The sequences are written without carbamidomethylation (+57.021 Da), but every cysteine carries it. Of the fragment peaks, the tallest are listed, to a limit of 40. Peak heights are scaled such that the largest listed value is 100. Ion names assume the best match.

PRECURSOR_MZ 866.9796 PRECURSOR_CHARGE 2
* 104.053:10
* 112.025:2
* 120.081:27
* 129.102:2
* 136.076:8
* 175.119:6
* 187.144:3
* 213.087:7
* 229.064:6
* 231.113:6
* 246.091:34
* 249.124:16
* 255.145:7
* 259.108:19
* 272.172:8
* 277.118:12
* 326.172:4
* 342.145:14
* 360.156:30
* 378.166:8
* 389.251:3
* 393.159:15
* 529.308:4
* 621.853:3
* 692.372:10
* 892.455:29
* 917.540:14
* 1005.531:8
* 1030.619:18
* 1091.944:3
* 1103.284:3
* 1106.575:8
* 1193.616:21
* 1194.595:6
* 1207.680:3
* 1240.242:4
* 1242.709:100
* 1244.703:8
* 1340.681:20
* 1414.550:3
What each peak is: 175.12 (y1), 389.25 (y3), 917.54 (y8), 1030.62 (y9), 1242.71 (y11), 621.85 (y11 2+), 277.12 (b2), 378.17 (b3), 259.11 (b2-H2O), 360.16 (b3-H2O), 249.12 (a2), 213.09 (int(PD)), 326.17 (int(LPD)), 120.08 (imm. F)
Putative IDs:
1) EFTLPDISQTVILTR (99%)
Modified residues: none | Calculated mass: 1731.9407 Da | Residues whose order the peaks leave open: E1-F2, P5-D6, S8-I12, L13-T14
Probably co-isolated: MNFFSTIAEYGSLPR, charge 2, m/z 866.92; its peaks: 246.09 (b2), 272.17 (y2), 393.16 (b3), 529.31 (y5), 692.37 (y6), 892.46 (y8), 1005.53 (y9), 1193.62 (y11), 1340.68 (y12)

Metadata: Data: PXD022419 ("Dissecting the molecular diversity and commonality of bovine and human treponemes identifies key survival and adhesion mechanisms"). Sample details: organism: Treponema pedis; material: cell pellet. The proteins were cleaved with trypsin. MS used: Q Exactive.